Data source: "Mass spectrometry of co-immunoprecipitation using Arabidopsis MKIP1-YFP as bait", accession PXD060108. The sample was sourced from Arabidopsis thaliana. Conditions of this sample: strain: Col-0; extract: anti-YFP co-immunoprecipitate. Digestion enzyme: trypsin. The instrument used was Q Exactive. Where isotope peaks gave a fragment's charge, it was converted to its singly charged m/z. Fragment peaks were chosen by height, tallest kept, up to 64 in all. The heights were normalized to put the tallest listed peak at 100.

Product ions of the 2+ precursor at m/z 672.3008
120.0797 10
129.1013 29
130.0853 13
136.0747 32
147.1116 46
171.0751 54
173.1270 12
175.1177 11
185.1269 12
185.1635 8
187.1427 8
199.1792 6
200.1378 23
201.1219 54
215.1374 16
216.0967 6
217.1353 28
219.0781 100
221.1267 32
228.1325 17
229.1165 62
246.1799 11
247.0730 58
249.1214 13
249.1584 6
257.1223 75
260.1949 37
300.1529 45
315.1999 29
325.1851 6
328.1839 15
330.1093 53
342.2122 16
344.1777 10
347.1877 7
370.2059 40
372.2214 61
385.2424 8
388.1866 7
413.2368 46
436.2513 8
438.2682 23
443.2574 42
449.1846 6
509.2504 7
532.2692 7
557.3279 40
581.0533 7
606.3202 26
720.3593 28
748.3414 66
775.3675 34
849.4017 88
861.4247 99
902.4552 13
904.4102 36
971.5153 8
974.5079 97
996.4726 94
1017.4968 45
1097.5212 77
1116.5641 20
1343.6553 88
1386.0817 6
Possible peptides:
  DMTFENYAGPAK: 99%
PTMs: none
Chemical formula: C59H86N14O20S
Share of listed intensity explained: 41%
Bonds covered: 9 of 11
Fragment ions: 219.0781 [a2], 996.4726 [y9], 849.4017 [y8], 1097.5212 [y10], 372.2214 [y4], 247.0730 [b2], 201.1219 [y2-NH3], 330.1093 [b3-H2O], 147.1116 [y1], 443.2574 [y5], 136.0747 [immonium Y], 129.1013 [y1-H2O], 315.1999 [y3], 720.3593 [y7], 606.3202 [y6], 200.1378 [y2-H2O], 130.0853 [y1-NH3], 120.0797 [immonium F]